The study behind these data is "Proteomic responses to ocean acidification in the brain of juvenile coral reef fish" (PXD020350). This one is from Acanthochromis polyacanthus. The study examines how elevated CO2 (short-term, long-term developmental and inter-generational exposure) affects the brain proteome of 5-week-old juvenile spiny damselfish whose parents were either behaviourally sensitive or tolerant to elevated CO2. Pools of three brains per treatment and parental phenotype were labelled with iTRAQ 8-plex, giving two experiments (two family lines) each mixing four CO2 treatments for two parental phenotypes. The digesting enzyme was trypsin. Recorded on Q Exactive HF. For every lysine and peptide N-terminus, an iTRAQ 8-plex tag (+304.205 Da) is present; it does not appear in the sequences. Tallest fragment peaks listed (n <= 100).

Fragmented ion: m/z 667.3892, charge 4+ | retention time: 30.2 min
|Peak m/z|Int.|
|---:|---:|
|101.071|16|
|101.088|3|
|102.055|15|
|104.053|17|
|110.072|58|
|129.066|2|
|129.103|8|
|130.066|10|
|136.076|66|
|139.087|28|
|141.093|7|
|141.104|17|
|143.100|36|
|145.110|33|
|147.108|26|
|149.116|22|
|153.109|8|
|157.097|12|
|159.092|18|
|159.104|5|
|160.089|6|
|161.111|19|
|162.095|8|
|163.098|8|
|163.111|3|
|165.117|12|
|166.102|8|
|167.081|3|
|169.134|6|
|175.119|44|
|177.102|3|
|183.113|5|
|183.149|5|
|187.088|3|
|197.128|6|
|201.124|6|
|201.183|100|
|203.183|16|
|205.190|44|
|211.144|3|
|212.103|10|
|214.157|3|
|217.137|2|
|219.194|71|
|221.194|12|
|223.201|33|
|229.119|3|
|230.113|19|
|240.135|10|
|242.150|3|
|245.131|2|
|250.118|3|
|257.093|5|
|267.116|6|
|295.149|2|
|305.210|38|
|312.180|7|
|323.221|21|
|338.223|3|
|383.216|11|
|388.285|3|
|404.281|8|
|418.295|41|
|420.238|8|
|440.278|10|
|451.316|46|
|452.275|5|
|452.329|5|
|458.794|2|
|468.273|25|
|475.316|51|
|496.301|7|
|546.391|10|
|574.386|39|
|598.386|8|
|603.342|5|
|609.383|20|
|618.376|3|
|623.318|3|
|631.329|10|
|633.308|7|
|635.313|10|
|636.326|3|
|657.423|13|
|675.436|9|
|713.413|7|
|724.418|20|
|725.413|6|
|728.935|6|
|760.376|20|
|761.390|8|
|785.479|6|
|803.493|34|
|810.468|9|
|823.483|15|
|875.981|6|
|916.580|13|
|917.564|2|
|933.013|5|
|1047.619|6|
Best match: IGVTQLMYSNKVDLLAHR, near certain
Mods: only the fixed ones | Formula: C105[13C]14H200N32[15N]2O32S | Theoretical neutral mass: 2665.5199 Da | Intensity explained: 36% | Bonds covered: 15 of 17 | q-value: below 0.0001 | Protein match: Carnosine dipeptidase 1 (A0A3Q1G7V7) | Protein positions: 307-324 | Species: Acanthochromis polyacanthus | Measured neutral mass: 2665.528 Da
Identified fragments:
101.071 Q immonium
104.053 M immonium
110.072 H immonium
136.076 Y immonium
166.102 y4+++
175.119 y1
240.135 y4-NH3++
295.149 y2-NH3
312.180 y2
383.216 y3
418.295 b1
475.316 b2
496.301 y4
546.391 a3
574.386 b3
609.383 y5
657.423 b4-H2O
675.436 b4
724.418 y6
728.935 y10++
785.479 b5-H2O
803.493 b5
810.468 y11++
823.483 y7
875.981 y12++
916.580 b6
1047.619 b7